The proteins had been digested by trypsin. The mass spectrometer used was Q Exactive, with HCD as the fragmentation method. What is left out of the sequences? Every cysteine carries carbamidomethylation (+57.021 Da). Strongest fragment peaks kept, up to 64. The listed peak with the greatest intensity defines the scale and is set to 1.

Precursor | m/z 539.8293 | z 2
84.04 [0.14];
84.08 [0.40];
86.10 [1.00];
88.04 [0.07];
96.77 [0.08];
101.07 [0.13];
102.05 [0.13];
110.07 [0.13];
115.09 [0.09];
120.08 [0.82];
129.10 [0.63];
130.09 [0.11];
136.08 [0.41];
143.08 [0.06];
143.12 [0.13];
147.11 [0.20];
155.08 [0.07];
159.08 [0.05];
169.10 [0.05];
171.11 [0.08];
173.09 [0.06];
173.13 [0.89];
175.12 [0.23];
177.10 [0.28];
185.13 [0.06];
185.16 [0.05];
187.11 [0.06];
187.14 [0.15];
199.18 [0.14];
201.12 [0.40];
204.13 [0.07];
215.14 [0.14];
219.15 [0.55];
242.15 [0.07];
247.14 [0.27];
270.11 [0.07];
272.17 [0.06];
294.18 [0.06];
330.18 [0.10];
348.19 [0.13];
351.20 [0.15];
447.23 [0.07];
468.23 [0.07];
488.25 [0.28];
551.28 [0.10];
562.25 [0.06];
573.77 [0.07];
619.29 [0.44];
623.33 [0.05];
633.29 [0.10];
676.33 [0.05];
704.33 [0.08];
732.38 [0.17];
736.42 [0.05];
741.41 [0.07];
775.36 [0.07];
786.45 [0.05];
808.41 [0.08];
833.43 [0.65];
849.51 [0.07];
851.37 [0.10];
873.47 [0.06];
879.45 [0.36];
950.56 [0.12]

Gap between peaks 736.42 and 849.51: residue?
It works out to 113.09, which fits leucine or isoleucine (L/I) (residue mass 113.08).

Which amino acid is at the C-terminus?
Lysine [K].

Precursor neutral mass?
Subtract 1.00728 from the m/z and multiply the result by 2: 1077.644 Da.

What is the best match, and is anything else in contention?
KTILEIYAK (0.98)

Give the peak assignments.
  147.11 y1 +K
  736.42 y6
  849.51 y7 +I
  950.56 y8 +T
  129.10 y1-H2O
  130.09 y1-NH3
  201.12 y2-NH3
  84.04 immonium E-H2O
  84.08 immonium K-NH3
  86.10 immonium L/I
  102.05 immonium E
  136.08 immonium Y
Apparently also in the isolation window: FVTLMGQGAR, 2+, precursor 540.29. Ions: y1 175.12, b2 247.14, b3 348.19, y5 488.25, y6 619.29, y7 732.38, y8 833.43